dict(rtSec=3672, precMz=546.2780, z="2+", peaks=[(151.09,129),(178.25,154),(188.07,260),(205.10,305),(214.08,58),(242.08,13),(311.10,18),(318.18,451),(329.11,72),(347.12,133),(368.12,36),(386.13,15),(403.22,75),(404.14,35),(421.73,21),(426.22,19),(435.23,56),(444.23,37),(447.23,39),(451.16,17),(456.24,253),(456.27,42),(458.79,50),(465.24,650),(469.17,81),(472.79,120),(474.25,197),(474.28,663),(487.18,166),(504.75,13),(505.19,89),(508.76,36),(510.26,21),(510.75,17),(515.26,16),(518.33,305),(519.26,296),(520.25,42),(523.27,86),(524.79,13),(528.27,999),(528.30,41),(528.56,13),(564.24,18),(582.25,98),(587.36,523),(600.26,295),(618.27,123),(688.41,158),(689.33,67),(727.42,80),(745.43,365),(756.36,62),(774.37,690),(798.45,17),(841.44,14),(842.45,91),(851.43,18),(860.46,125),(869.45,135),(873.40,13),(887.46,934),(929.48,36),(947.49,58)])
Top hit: GSSDGTIRLW (confidence 99%)
Modified residues: none; Formula: C47H74N14O16; Error: +0.7 ppm; Intensity explained: 67%; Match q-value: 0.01; Protein match: WD repeat-containing protein 48 (WDR48, Q8TAF3); Residues: 228-237
Matched peaks: y1 205.10, b3-H2O 214.08, y2 318.18, b4-H2O 329.11, b4 347.12, b5-H2O 386.13, b5 404.14, y7-H2O^2+ 421.73, b9-H2O^2+ 435.23, b9^2+ 444.23, y3-H2O 456.27, y8-H2O^2+ 465.24, y8^2+ 474.25, y3 474.28, b6-H2O 487.18, b6 505.19, y9-H2O^2+ 508.76, y4 587.36, b7-H2O 600.26, b7 618.27, y5 688.41, y6-H2O 727.42, y6 745.43, b8-H2O 756.36, b8 774.37, y7-H2O 842.45, y7 860.46, b9-H2O 869.45, b9 887.46, y8-H2O 929.48, y8 947.49

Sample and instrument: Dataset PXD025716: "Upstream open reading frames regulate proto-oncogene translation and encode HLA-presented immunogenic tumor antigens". Material from Homo sapiens was analysed. Digestion enzyme: none used. Ion dissociation was performed by CID.